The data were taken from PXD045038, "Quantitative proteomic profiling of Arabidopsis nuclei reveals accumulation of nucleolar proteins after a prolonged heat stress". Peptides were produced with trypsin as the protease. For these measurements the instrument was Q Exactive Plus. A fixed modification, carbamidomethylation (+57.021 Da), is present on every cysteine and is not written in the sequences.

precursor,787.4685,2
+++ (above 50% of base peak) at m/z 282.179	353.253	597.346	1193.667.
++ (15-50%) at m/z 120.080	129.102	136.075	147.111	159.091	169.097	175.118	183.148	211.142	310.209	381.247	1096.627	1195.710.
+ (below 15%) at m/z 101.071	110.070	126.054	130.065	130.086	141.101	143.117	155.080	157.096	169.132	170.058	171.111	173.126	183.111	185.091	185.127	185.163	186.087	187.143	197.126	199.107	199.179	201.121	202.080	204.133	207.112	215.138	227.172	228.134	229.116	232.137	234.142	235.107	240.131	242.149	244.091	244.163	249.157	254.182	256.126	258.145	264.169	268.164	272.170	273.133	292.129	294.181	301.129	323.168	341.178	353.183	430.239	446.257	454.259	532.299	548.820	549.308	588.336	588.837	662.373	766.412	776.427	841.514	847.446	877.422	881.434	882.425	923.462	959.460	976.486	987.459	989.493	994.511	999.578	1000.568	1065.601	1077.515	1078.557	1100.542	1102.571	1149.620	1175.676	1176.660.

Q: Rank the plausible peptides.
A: APLVPPGTPVINALSK
Estimated probability: 0.99

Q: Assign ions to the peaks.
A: 129.102 is y1-H2O+, 130.086 is y1-NH3+, 141.101 is a2+, 147.111 is y1+, 155.080 is PG internal, 169.097 is b2+, 169.132 is VP-CO internal, 171.111 is TP-CO internal, 173.126 is LS-CO internal, 183.111 is LS-H2O internal, 183.148 is PL-CO internal, 185.127 is AL internal, 186.087 is NA internal, 197.126 is VP internal, 199.107 is TP internal, 201.121 is LS internal, 211.142 is PL internal, 228.134 is IN internal, 234.142 is y2+, 254.182 is a3+, 256.126 is PGT internal, 264.169 is b3-H2O+, 282.179 is b3+, 294.181 is VPP internal, 310.209 is PLV internal, 353.253 is a4+, 381.247 is b4+, 532.299 is y5+, 548.820 is y11++, 588.336 is y12-H2O++, 588.837 is y12-NH3++, 597.346 is y12++, 841.514 is y8+, 999.578 is y10+, 1096.627 is y11+, 1175.676 is y12-H2O+, 1176.660 is y12-NH3+, 1193.667 is y12+

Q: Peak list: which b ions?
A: b2, b3 and b4.

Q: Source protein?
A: Inositol-3-phosphate synthase isozyme 1 (IPS1, P42801), residues 470 to 485; it is shared, with other genes numbering 3.

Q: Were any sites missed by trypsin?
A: None.

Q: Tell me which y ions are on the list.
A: y1, y2, y5, y8, y10, y11 and y12.